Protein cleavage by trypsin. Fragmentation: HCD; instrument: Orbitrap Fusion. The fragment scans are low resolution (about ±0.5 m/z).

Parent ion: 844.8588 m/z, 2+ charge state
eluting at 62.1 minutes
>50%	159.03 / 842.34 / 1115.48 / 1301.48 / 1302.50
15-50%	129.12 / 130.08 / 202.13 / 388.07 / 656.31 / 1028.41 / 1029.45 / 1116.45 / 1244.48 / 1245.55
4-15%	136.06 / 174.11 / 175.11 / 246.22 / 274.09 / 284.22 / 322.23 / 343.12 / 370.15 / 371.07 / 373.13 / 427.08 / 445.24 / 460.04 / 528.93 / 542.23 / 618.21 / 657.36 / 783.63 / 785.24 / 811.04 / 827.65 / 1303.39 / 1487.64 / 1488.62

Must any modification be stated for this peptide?
Modifications to report: none.

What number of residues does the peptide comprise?
Length: 14 residues.

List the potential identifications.
  NSWGESWGENGYFR: 99%

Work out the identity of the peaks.
136.06 [Imm-Y], 159.03 [Imm-W], 174.11 [a(2)], 175.11 [y(1)], 202.13 [b(2)], 322.23 [y(2)], 370.15 [b(3)-H2O], 388.07 [b(3)], 427.08 [b(4)-H2O], 445.24 [b(4)], 542.23 [y(4)], 656.31 [y(5)], 657.36 [y(5) iso1], 785.24 [y(6)], 842.34 [y(7)], 1028.41 [y(8)], 1029.45 [y(8) iso1], 1115.48 [y(9)], 1116.45 [y(9) iso1], 1244.48 [y(10)], 1245.55 [y(10) iso1], 1301.48 [y(11)], 1302.50 [y(11) iso1], 1487.64 [y(12)], 1488.62 [y(12) iso1]

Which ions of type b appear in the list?
b2, b3 and b4.

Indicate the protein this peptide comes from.
Dipeptidyl peptidase 1 (ctsc.S, A0A974DKC5), residues 422 to 435.